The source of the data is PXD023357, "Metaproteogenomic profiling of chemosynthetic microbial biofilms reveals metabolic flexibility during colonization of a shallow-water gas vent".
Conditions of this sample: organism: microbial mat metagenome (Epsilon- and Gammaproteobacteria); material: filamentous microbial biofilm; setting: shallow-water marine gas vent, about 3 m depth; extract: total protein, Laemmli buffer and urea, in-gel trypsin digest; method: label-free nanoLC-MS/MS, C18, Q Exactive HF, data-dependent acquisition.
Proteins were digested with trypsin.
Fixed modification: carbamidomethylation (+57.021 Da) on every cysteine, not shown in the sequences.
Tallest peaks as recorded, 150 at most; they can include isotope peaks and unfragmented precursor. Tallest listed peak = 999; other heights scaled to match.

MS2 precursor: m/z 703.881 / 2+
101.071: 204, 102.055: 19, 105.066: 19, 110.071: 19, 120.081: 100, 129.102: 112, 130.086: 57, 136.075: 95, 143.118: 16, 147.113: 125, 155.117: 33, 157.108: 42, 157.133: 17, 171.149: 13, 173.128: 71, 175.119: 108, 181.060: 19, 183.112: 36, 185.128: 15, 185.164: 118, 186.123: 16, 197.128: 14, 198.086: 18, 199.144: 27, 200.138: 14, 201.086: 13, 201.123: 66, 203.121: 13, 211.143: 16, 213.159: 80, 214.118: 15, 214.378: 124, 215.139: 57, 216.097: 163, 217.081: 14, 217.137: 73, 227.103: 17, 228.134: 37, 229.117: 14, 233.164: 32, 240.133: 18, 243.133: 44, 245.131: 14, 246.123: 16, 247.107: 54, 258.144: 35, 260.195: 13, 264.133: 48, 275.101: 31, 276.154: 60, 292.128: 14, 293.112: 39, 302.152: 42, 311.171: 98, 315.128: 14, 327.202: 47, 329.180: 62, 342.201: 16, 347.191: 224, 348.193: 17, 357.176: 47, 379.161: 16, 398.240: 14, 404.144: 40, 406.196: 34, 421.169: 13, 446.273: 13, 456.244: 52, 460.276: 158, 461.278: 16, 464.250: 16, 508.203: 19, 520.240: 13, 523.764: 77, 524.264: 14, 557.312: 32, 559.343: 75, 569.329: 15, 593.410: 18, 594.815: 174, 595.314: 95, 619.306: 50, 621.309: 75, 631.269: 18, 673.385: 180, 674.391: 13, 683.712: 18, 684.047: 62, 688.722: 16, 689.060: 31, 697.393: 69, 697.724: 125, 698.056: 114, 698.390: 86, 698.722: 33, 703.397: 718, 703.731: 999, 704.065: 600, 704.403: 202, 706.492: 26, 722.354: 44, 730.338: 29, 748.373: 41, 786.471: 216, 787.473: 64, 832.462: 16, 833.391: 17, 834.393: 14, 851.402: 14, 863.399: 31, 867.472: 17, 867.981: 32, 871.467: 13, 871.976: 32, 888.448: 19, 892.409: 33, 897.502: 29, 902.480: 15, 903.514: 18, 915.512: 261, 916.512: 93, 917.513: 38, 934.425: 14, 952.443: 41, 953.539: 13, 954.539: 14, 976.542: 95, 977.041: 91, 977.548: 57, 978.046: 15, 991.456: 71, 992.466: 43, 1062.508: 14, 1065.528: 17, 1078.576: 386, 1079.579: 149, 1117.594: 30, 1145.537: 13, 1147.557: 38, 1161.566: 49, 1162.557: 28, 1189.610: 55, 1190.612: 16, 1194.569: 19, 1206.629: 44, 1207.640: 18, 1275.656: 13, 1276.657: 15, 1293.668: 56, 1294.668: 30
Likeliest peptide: LSQYELNVIAEK
Est. probability: 99%
PTMs: none
Monoisotopic mass: 1405.7453 Da
Matched intensity: 45%
Fragment annotation: y9 1078.576 | y8 915.512 | y3 347.191 | y7 786.471 | immonium Q 101.071 | y6 673.385 | y10-H2O^2+ 594.815 | SQ internal 216.097 | y4 460.276 | y9 isotope 1079.579 | y1 147.113 | VI-CO internal 185.164 | y1-H2O 129.102 | b3-H2O 311.171 | immonium Y 136.075 | y10-H2O^2+ isotope 595.314 | y8 isotope 916.512 | VI internal 213.159 | y5 559.343 | a2 173.128 | b2 201.123 | y7 isotope 787.473 | b3 329.180 | y2 276.154 | y1-NH3 130.086 | EL-CO internal 215.139 | y11 1293.668 | y10-NH3 1189.610 | ELNV internal 456.244 | QY-CO internal 264.133 | ELN internal 357.176 | LNV internal 327.202 | EL internal 243.133 | y10 1206.629 | YE internal 293.112 | y8 2nd isotope 917.513 | LN internal 228.134 | b2-H2O 183.112 | y2-H2O 258.144 | YEL internal 406.196 | YE-H2O internal 275.101 | y11 isotope 1294.668 | y8-H2O 897.502 | SQYE internal 508.203 | immonium E 102.055 | y10 isotope 1207.640 | SQ-H2O internal 198.086 | IA-CO internal 157.133 | y3 isotope 348.193 | SQY internal 379.161 | y10-NH3 isotope 1190.612 | NV-CO internal 186.123 | y4 isotope 461.278 | IA internal 185.128 | NV internal 214.118 | y11-H2O isotope 1276.657 | NVIA internal 398.240 | LN-CO internal 200.138 | QY internal 292.128 | y6 isotope 674.391 | y11-H2O 1275.656 | QYE internal 421.169 | YELN internal 520.240 | AE internal 201.086